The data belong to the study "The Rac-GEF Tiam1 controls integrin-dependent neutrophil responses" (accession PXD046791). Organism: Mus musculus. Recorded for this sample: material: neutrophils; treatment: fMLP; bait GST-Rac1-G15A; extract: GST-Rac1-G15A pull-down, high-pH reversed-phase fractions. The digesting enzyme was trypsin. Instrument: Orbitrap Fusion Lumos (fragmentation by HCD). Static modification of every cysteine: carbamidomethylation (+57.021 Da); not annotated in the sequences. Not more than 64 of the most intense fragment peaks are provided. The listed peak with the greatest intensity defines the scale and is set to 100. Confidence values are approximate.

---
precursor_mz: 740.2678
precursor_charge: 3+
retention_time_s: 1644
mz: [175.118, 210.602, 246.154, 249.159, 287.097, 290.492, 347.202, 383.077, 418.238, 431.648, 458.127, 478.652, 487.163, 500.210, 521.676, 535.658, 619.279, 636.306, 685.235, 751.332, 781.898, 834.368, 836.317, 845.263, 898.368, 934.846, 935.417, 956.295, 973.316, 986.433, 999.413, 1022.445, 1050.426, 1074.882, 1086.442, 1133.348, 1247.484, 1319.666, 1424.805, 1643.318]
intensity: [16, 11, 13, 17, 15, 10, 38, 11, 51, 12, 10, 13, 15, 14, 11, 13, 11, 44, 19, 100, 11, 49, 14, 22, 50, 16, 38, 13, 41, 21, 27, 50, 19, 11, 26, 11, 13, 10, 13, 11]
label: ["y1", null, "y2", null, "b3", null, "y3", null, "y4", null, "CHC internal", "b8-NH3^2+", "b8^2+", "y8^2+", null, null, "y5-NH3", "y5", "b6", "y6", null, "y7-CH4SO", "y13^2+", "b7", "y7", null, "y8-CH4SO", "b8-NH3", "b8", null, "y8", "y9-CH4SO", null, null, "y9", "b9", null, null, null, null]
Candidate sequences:
1. DGNTCHCQCSTM[Oxidation]DW[Dioxidation]ATAR (good, 90%)
Chemical formula: C83H127N29O35S4 | Mass error: -5.2 ppm | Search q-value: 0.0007 | Protein match: Resistin-like gamma (Retnlg, Q8K426) | Protein positions: 95-112 | Order not shown by the fragments: D1-N3, T4-C5